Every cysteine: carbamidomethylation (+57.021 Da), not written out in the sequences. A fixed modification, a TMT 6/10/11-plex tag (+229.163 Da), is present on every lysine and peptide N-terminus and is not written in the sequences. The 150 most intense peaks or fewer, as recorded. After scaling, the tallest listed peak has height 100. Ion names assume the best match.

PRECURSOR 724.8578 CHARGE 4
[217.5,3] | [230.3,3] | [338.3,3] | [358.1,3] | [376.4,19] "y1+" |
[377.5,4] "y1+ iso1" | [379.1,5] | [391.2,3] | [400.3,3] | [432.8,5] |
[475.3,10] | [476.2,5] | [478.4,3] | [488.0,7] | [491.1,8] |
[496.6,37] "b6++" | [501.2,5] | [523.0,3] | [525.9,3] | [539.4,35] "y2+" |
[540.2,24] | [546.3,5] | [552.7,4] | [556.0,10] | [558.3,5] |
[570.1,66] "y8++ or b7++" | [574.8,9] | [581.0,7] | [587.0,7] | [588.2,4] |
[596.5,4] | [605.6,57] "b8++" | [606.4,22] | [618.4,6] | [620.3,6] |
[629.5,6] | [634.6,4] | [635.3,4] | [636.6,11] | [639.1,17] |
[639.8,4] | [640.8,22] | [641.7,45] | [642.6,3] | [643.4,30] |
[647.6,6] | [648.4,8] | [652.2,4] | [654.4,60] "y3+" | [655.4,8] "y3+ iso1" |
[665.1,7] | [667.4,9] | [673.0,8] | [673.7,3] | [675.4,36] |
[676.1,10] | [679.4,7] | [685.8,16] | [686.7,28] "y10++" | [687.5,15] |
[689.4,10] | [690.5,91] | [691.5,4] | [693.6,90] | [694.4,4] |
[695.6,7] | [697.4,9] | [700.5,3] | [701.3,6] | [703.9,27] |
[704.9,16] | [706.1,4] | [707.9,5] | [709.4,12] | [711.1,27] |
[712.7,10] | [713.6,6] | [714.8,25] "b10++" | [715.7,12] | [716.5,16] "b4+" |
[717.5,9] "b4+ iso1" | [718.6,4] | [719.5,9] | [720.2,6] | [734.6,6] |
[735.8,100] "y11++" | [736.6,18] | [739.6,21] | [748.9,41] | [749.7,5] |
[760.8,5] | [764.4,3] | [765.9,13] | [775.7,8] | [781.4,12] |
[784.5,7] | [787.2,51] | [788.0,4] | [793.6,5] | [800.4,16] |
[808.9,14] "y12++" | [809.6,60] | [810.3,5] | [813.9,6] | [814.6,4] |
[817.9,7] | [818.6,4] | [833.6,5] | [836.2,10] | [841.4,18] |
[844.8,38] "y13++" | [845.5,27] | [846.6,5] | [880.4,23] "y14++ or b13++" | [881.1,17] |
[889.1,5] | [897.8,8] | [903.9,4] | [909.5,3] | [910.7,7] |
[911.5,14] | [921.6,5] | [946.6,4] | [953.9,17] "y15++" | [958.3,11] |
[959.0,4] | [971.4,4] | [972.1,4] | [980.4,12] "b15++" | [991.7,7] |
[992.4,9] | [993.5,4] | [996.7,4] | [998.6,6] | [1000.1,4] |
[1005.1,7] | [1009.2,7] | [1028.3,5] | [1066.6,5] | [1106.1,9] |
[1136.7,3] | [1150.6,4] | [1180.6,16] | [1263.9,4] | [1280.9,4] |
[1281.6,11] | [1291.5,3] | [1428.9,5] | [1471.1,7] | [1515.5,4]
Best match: EEIDQM[Oxidation]FAAFPPDVTGNLDYK, carrying a sodium ion in place of a proton (+21.982 Da) at an undetermined site, 90%
Taxon: Mus musculus
Observed mass: 2895.402 Da

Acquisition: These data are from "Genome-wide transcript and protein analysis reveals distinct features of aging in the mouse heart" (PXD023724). Organism(s): Mus musculus. Experimental condition: strain: Diversity Outbred; material: heart; mixed in run: 10 mice of ages 6, 12 and 18 months, both sexes. Protein cleavage by trypsin. Spectra were recorded on Orbitrap Fusion using CID fragmentation. Fragment m/z values are accurate only to about 0.5.